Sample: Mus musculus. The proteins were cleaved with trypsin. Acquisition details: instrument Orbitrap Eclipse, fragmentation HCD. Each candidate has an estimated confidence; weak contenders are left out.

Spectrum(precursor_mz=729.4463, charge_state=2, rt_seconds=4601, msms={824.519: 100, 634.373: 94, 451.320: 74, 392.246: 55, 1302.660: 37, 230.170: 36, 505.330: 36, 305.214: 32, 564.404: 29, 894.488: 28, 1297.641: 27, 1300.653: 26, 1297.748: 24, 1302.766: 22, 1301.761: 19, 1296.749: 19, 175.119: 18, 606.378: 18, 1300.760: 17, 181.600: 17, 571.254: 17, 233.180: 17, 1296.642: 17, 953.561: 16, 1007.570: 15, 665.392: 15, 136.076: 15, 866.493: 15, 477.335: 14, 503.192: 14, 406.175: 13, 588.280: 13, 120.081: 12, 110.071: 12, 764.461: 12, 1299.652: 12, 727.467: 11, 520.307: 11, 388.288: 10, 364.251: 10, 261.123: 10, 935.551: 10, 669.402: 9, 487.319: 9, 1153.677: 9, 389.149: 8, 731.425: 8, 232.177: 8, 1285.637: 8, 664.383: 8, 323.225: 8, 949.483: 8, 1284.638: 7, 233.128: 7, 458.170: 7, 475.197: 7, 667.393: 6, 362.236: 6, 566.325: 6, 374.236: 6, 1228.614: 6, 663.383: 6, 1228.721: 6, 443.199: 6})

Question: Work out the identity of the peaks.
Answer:
  451.320 y1
  564.404 y2
  727.467 y3
  824.519 y4
  953.561 y5
  392.246 b1
  505.330 b2
  634.373 b3
  731.425 b4
  894.488 b5
  1007.570 b6
  935.551 y5-H2O
  487.319 b2-H2O
  364.251 a1
  477.335 a2
  606.378 a3
  866.493 a5
  233.128 int PY-CO
  261.123 int PY
  136.076 Y immonium
  305.214 whole tag

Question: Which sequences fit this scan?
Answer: (tmtpro)-SIEPYLK(tmtpro), confident, 99%

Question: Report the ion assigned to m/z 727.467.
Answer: The peak at m/z 727.467 is the ion y3, which here means the last 3 residues (YLK), charge 1+.